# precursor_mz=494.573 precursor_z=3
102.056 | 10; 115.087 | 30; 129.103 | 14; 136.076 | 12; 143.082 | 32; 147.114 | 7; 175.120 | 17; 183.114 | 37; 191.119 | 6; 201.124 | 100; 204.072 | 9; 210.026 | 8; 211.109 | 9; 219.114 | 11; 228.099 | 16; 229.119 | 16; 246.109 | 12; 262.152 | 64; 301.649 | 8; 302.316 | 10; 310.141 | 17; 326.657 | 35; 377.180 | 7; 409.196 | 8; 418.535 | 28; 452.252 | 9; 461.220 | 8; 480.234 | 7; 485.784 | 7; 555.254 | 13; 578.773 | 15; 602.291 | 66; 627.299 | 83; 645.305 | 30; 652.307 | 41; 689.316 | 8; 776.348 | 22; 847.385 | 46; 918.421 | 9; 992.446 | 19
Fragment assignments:
m/z 175.120: y(1) +R
m/z 262.152: y(2) +S
m/z 377.180: y(3) +D
m/z 602.291: y(5) +PQ
m/z 301.649: y(5)^2
m/z 578.773: y(10)^2
m/z 627.299: y(11)^2 +P
m/z 418.535: y(11)^3
m/z 229.119: b(2) +EV
m/z 211.109: b(2)-H2O
m/z 480.234: b(9)-H2O^2
m/z 102.056: a(1)
m/z 201.124: a(2)
m/z 652.307: PGPRED internal
Proposed sequence: EVPGPREDPQDSR
Match probability: 0.99
Modified residues: none; Elemental formula: C60H96N20O24; Calculated monoisotopic mass: 1480.6906 Da; Matched intensity: 52%; Protein match: NACHT, LRR and PYD domains-containing protein 5 (NLRP5, Q647I9); Protein positions: 120-132; Protein's organism: Bos taurus; Measured neutral mass: 1480.697 Da; Order not shown by the fragments: E1-V2, G4-D8, P9-Q10

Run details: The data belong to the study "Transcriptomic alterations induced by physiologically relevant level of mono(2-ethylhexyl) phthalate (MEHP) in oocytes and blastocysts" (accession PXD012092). Sample species: Bos taurus. Conditions of this sample: material: in vitro matured oocytes (pool of 200). Digestion was done with trypsin. The instrument in this experiment was Q Exactive.